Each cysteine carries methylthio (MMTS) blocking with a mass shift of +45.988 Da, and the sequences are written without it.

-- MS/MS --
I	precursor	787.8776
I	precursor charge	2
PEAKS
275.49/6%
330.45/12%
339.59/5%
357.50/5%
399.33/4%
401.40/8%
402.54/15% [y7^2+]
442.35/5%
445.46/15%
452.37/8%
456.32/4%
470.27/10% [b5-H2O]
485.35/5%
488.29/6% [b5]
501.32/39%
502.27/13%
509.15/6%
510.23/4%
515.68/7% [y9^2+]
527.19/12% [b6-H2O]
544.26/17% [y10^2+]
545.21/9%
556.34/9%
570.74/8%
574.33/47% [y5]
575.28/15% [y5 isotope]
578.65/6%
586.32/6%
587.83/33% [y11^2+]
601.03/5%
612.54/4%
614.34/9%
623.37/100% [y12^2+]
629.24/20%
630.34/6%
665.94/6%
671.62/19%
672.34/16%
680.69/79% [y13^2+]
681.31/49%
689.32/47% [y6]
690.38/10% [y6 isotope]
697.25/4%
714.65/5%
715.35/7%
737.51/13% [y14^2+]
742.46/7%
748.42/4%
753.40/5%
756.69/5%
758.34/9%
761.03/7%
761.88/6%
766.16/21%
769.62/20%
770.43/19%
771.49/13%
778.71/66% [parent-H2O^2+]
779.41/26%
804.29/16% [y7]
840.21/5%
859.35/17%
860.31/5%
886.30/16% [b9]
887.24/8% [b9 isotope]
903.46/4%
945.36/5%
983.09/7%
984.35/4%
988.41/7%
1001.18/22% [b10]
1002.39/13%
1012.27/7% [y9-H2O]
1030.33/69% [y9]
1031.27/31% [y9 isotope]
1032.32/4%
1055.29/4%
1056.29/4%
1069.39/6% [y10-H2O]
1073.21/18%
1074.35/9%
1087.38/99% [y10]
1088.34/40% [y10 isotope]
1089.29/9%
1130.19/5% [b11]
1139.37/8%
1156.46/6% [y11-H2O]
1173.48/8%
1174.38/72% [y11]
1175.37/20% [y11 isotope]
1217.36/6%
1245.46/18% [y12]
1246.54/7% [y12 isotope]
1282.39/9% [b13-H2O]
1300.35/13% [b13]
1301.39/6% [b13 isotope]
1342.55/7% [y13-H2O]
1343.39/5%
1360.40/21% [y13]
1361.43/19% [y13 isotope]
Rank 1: TLDASGPEDDEGIKK
ID confidence: 99%
Modified residues: none
Molecular formula: C65H107N17O28
Monoisotopic mass: 1573.7471 Da
Precursor error: -4.1 ppm
Backbone bonds with an ion: 11 of 14
Source protein: palmitoyl-protein hydrolase (BEMITA_LOCUS916, A0A9N9ZZL9)
Organism: Bemisia tabaci
Order taken from the database: P7-E8, G12-I13

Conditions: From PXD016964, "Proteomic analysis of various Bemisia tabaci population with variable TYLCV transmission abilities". The biological material was derived from Bemisia tabaci. Sample conditions: material: whole adult insects; medium: cotton seedlings. Proteins were proteolysed with trypsin. MS instrument: LTQ Orbitrap Velos. Fragment masses are of low resolution, good to about 0.5 m/z.